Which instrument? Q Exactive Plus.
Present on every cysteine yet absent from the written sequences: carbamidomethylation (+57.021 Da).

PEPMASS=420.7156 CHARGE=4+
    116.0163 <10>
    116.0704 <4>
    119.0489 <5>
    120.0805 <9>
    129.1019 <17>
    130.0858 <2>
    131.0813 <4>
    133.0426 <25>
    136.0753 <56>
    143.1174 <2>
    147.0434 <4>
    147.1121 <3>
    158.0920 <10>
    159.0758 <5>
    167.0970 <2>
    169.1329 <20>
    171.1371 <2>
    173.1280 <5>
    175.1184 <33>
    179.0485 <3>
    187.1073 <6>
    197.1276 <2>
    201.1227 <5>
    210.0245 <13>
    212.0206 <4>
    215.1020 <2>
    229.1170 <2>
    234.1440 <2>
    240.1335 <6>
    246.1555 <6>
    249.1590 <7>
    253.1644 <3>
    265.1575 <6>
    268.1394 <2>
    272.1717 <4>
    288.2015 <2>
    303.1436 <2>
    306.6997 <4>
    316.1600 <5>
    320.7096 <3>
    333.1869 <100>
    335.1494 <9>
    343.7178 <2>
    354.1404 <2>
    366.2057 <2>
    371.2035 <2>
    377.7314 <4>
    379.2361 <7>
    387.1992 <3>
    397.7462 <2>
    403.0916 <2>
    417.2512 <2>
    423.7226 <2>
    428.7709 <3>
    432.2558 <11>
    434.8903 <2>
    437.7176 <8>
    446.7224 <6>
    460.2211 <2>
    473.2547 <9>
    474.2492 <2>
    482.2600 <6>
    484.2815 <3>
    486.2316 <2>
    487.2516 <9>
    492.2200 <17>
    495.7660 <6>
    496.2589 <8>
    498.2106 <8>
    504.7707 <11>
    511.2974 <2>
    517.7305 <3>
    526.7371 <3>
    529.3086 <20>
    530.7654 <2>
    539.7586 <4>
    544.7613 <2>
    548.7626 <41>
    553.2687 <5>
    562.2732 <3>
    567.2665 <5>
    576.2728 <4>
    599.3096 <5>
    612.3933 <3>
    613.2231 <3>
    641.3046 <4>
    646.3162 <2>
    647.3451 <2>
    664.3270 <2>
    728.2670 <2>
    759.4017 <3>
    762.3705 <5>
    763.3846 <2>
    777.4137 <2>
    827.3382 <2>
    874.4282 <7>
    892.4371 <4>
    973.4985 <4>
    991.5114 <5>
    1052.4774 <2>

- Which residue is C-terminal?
  Arginine, symbol R.

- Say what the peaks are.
  175.1184 y1 +R, 246.1555 y2 +A, 333.1869 y3 +S, 167.0970 y3++, 432.2558 y4 +V, 529.3086 y5 +P, 265.1575 y5++, 664.3270 b5, 777.4137 b6 +L, 892.4371 b7 +D, 446.7224 b7++, 991.5114 b8 +V, 496.2589 b8++, 576.2728 b9++ +C, 158.0920 y1-NH3, 316.1600 y3-NH3, 511.2974 y5-H2O, 240.1335 b2-H2O, 646.3162 b5-H2O, 759.4017 b6-H2O, 874.4282 b7-H2O, 437.7176 b7-H2O++, 973.4985 b8-H2O, 487.2516 b8-H2O++, 567.2665 b9-H2O++, 131.0813 SA-CO internal, 159.0758 SA internal, 169.1329 PV-CO internal, 187.1073 VS internal, 197.1276 PV internal, 201.1227 LD-CO internal, 215.1020 DV internal, 229.1170 LD internal, 133.0426 imm C(cam), 136.0753 imm Y

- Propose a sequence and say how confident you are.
  EKDKYLDVCPVSAR
P(correct): 99%

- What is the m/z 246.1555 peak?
  The ion y2 accounts for m/z 246.1555: the last 2 residues (AR), charge 1+.